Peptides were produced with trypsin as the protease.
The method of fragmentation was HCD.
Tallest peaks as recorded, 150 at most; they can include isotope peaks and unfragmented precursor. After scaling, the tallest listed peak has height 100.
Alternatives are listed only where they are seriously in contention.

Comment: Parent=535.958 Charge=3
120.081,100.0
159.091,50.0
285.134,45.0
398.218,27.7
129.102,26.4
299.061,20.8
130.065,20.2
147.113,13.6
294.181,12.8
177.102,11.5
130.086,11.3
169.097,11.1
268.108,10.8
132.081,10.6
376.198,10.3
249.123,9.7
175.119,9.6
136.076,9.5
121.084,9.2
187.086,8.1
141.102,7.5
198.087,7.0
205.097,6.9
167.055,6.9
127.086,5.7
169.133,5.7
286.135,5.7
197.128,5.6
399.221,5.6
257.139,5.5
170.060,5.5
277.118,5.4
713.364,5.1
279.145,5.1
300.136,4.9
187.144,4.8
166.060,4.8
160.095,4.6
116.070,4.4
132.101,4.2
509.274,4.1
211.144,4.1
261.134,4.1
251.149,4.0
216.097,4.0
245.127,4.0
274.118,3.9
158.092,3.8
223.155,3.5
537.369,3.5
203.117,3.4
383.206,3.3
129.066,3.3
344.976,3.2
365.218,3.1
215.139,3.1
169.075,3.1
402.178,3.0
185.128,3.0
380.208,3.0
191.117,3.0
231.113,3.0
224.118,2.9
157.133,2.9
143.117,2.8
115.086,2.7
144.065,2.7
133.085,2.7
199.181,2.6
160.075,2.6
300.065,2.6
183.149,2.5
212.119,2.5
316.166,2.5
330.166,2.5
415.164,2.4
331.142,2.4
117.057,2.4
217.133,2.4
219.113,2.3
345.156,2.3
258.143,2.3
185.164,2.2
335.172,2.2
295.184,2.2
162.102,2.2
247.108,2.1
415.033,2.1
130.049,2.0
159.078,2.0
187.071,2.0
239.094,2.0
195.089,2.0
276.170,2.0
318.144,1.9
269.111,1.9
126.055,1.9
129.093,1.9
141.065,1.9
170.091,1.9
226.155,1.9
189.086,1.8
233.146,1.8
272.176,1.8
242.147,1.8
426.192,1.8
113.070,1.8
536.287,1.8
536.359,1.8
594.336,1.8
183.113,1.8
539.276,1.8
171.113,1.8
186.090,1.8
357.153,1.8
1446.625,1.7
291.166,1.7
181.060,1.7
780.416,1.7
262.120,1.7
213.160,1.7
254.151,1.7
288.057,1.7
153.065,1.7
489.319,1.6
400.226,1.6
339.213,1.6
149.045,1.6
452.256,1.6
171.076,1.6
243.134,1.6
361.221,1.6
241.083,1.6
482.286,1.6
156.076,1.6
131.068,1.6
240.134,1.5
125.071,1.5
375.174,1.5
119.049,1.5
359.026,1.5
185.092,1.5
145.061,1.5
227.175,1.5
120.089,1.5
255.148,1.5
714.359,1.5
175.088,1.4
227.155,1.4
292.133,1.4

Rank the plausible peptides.
FHLPVWLGFGSAFK (99%)

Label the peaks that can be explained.
120.081  imm. F
159.091  imm. W
285.134  b2
398.218  b3
129.102  y1-H2O
147.113  y1
294.181  y2
177.102  int(GF-CO)
130.086  y1-NH3
121.084  imm. F iso1
198.087  int(GSA-H2O)
205.097  int(GF)
169.133  int(PV-CO)
286.135  b2 iso1
197.128  int(PV)
399.221  b3 iso1
257.139  a2
713.364  y7
160.095  imm. W iso1
509.274  y5
211.144  int(LP)
251.149  int(HL)
216.097  int(GSA)
223.155  int(HL-CO)
383.206  int(PVW)
365.218  y3
380.208  b3-H2O
191.117  int(AF-CO)
143.117  int(LG-CO)
183.149  int(LP-CO)
219.113  int(AF)
258.143  a2 iso1
295.184  y2 iso1
276.170  y2-H2O
594.336  b5
183.113  y3^2+
171.113  int(LG)
780.416  b6
262.120  int(GFG)
400.226  b3 iso2
145.061  int(GS)